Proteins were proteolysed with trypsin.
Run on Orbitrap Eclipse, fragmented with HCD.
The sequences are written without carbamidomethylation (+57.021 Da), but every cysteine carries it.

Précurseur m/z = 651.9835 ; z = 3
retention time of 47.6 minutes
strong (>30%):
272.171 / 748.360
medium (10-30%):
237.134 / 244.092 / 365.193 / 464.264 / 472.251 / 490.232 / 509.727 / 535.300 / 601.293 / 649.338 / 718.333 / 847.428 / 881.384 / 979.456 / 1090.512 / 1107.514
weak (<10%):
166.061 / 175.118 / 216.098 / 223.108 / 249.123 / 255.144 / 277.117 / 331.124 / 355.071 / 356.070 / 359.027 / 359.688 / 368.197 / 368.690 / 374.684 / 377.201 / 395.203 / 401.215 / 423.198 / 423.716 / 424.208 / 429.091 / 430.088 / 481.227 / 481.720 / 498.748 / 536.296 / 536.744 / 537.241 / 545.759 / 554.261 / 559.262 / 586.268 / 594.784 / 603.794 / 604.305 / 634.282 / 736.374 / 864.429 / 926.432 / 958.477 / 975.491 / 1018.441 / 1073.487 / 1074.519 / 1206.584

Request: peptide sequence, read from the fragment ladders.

The precursor at m/z 651.9835, charge 3+, has a neutral mass of 1952.929 Da.

Starting from water plus a proton (19.018), the y series reads from the C-terminus:
y1 175.118: +156.100 = R
y2 272.171: +97.053 = P
y3 401.215: +129.044 = E
y4 472.251: +71.036 = A
y5 601.293: +129.042 = E
y6 748.360: +147.067 = F
y7 847.428: +99.068 = V
y8 975.491: +128.063 = Q
y9 1090.512: +115.021 = D
Last y -> MH+ (whole peptide): 863.42 = residues not identified by this step

b ladder from the N-terminus, baseline proton = 1.007:
b2 237.134: +236.127 = tentatively H + V, order unknown
b3 365.193: +128.059 = Q
b4 464.264: +99.071 = V
b5 535.300: +71.036 = A
b6 649.338: +114.038 = N
b7 736.374: +87.036 = S
b8 864.429: +128.055 = Q
b9 979.456: +115.027 = D
b10 1107.514: +128.058 = Q
b11 1206.584: +99.070 = V

Sequence with mass gaps: [236.127]QVANSQDQVFEAEPR.

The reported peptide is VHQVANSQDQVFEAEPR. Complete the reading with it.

236.127 = VH (calculated 236.127)
Calculated mass 1952.934 Da; observed 1952.929 Da.

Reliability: 99%
Fragment annotation: 175.118 = y1, 272.171 = y2, 401.215 = y3, 472.251 = y4, 601.293 = y5, 748.360 = y6, 374.684 = y6(2+), 847.428 = y7, 975.491 = y8, 1090.512 = y9, 545.759 = y9(2+), 237.134 = b2, 365.193 = b3, 464.264 = b4, 535.300 = b5, 649.338 = b6, 736.374 = b7, 368.690 = b7(2+), 864.429 = b8, 979.456 = b9, 490.232 = b9(2+), 1107.514 = b10, 554.261 = b10(2+), 1206.584 = b11, 603.794 = b11(2+), 255.144 = y2-17, 1073.487 = y9-17, 359.688 = b7-18(2+), 423.716 = b8-18(2+), 424.208 = b8-17(2+), 481.227 = b9-18(2+), 481.720 = b9-17(2+), 594.784 = b11-18(2+), 216.098 = internal SQ, 244.092 = internal QD, 249.123 = internal FE-28, 277.117 = internal FE, 331.124 = internal SQD